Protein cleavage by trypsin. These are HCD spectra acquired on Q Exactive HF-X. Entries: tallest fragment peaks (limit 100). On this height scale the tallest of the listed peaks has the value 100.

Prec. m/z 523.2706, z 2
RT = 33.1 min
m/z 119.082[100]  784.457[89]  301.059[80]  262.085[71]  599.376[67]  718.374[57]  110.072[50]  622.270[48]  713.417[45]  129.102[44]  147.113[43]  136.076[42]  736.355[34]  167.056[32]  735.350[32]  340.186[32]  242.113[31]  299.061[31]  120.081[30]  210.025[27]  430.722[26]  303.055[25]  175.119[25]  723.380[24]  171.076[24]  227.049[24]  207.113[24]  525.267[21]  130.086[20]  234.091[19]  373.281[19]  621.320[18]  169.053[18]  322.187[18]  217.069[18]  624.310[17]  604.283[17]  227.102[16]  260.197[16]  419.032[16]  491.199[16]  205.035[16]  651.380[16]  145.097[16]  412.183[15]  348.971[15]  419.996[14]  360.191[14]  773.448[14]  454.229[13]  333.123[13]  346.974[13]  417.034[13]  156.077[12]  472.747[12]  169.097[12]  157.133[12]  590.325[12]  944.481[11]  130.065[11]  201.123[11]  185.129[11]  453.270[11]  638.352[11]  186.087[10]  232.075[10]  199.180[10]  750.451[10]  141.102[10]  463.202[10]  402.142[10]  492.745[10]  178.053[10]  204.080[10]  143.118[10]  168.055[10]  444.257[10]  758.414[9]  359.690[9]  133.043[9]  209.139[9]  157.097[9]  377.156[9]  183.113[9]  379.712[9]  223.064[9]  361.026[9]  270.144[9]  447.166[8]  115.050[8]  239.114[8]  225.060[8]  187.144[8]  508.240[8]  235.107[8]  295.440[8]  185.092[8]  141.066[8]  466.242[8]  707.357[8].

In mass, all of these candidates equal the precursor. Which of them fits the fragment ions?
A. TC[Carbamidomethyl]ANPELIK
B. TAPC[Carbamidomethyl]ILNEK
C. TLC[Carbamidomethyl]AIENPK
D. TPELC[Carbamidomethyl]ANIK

Answer: A (TC[Carbamidomethyl]ANPELIK).

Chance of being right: 0.99
Peak labels: y1-H2O+ 129.102, y1-NH3+ 130.086, immonium C(cam) 133.043, y1+ 147.113, a2+ 234.091, y2+ 260.197, b2+ 262.085, b3+ 333.123, PEL internal 340.186, y3+ 373.281, ANPE internal 412.183, b4+ 447.166, PELI internal 453.270, NPEL internal 454.229, y8++ 472.747, y5+ 599.376, y6+ 713.417, y7+ 784.457, y8+ 944.481